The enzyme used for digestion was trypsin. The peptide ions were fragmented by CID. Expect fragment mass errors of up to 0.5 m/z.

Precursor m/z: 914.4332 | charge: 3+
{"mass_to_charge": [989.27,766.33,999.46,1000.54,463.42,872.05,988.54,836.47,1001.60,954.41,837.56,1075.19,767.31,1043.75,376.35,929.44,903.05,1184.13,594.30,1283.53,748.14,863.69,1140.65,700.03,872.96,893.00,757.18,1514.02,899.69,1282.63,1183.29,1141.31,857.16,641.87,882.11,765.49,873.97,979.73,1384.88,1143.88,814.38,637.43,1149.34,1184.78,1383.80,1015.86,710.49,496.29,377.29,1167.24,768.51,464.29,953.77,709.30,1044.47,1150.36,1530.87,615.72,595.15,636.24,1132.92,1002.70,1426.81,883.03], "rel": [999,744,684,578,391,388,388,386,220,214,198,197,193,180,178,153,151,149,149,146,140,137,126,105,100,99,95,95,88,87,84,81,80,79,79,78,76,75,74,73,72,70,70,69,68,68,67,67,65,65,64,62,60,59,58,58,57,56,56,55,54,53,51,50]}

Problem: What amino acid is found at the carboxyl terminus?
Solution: Lysine, i.e. K.

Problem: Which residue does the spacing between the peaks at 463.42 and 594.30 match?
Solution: The gap equals 130.88 and corresponds to methionine (M), which has a residue mass of 131.04.

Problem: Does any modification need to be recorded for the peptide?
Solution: The answer is yes: a TMT 6/10/11-plex tag on the N-terminus and a TMT 6/10/11-plex tag on K20.

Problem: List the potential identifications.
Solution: (tmt)-FQMSLYPDATEGENYGDMSK(tmt)
Certainty: high
Close rivals: n/a

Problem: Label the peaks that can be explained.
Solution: 766.33 (y(5)) | 999.46 (b(6)) | 463.42 (y(2)) | 872.05 (y(14)++) | 988.54 (b(15)++) | 836.47 (b(5)) | 837.56 (b(5) M+1) | 767.31 (y(5) M+1) | 376.35 (y(1)) | 929.44 (y(6)) | 594.30 (y(3)) | 757.18 (b(11)++ or y(12)-H2O++) | 1282.63 (b(9)) | 1183.29 (y(19)++) | 814.38 (y(13)-H2O++) | 1383.80 (b(10)) | 464.29 (y(2) M+1) | 709.30 (y(4)) | 1044.47 (y(17)-H2O++) | 1530.87 (y(12)) | 595.15 (y(3) M+1) | 636.24 (b(3))

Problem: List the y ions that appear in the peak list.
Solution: y1, y2, y3, y4, y5, y6, y12, y14 and y19.